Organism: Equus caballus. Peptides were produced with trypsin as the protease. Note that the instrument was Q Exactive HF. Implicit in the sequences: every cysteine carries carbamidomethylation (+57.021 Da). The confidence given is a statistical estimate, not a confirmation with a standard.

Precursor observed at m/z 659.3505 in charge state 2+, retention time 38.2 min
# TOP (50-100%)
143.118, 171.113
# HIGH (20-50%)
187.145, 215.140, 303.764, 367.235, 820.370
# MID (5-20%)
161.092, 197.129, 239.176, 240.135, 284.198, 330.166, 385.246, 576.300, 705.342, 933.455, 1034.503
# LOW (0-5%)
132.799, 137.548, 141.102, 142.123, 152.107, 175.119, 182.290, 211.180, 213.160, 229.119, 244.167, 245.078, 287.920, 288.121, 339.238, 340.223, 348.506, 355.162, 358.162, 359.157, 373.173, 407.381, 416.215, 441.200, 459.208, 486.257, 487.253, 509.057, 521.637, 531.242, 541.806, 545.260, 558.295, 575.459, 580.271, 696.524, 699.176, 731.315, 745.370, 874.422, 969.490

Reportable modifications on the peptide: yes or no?
No, there is none to report.

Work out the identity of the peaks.
143.118 a2+, 161.092 y2+, 171.113 b2+, 187.145 LT-CO internal, 197.129 LT-H2O internal, 213.160 VL internal, 215.140 LT internal, 229.119 ID internal, 245.078 DE internal, 284.198 b3+, 288.121 GTE internal, 330.166 TID internal, 358.162 IDE internal, 359.157 GTEA internal, 367.235 b4-H2O+, 373.173 y4-H2O+, 385.246 b4+, 416.215 EKGT internal, 459.208 TIDE internal, 486.257 IDEK internal, 558.295 y6-H2O+, 576.300 y6+, 705.342 y7+, 820.370 y8+, 933.455 y9+, 1034.503 y10+

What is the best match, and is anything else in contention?
AVLTIDEKGTEAA
Probability correct: 0.99

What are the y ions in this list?
y2, y6, y7, y8, y9 and y10.